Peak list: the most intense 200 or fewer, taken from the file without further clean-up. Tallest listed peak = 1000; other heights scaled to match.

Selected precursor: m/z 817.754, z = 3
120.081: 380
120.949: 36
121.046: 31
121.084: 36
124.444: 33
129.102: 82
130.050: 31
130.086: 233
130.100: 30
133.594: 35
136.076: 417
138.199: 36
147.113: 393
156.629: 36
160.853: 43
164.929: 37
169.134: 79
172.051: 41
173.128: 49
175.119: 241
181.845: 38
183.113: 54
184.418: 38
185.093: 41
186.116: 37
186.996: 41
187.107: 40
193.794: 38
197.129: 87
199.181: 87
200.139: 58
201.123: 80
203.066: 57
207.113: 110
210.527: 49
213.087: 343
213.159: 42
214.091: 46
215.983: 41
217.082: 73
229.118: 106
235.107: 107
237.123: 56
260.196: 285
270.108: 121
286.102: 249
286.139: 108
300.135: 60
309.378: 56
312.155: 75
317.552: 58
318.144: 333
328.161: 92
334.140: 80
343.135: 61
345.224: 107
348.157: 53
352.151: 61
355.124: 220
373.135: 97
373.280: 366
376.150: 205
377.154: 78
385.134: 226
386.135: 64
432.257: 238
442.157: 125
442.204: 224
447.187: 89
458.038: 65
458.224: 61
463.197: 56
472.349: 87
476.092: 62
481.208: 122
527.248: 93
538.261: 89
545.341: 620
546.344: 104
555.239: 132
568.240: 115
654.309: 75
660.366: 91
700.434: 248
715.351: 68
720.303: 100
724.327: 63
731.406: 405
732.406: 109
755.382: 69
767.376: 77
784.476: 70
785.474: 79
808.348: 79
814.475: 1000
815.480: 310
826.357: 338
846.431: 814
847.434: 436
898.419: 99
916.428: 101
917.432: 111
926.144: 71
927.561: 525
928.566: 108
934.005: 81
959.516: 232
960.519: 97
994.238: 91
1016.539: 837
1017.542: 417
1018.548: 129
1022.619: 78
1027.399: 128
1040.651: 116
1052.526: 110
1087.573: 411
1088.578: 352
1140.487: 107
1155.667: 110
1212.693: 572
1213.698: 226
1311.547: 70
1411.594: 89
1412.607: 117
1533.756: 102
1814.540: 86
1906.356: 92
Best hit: FSTYSPGDDGLVGDLLNNNVIIK (confident, 99%)
Elemental formula: C109H171N27O37; Monoisotopic mass: 2450.2329 Da; Explained intensity: 42%; Cleavages seen: 13 of 22; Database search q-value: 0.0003; Protein's organism: Candidatus Thiodictyon; Residues the ladder does not order: F1-S2, T3-G10
Explained peaks: 120.081 immonium F | 121.084 immonium F isotope | 129.102 y1-H2O | 130.086 y1-NH3 | 136.076 immonium Y | 147.113 y1 | 207.113 a2 | 235.107 b2 | 260.196 y2 | 270.108 internal PGD | 286.139 internal DGL | 318.144 b3-H2O | 328.161 internal NNV | 334.140 internal STY-H2O | 343.135 internal NNN | 348.157 internal YSP | 352.151 internal STY | 373.280 y3 | 385.134 internal PGDD | 386.135 internal PGDD isotope | 442.157 internal PGDDG | 442.204 internal NNNV | 472.349 y4 | 481.208 b4-H2O | 555.239 internal PGDDGL | 568.240 b5-H2O | 700.434 y6 | 814.475 y7 | 815.480 y7 isotope | 927.561 y8 | 928.566 y8 isotope | 1027.399 b10 | 1040.651 y9 | 1140.487 b11 | 1155.667 y10 | 1212.693 y11 | 1213.698 y11 isotope | 1411.594 b14 | 1412.607 b14 isotope

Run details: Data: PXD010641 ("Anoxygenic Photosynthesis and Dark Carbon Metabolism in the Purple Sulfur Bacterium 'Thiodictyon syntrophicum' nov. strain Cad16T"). Source species: Candidatus Thiodictyon syntrophicum str. Cad16. Sample details: strain: Cad16T; genome: GCA_002813775.1; material: cells from in situ dialysis bag culture; medium: autotrophic Pfennig's medium II; setting: Lake Cadagno chemocline, in situ. Protease for the digest: trypsin. Instrument = Q Exactive; fragmentation = HCD.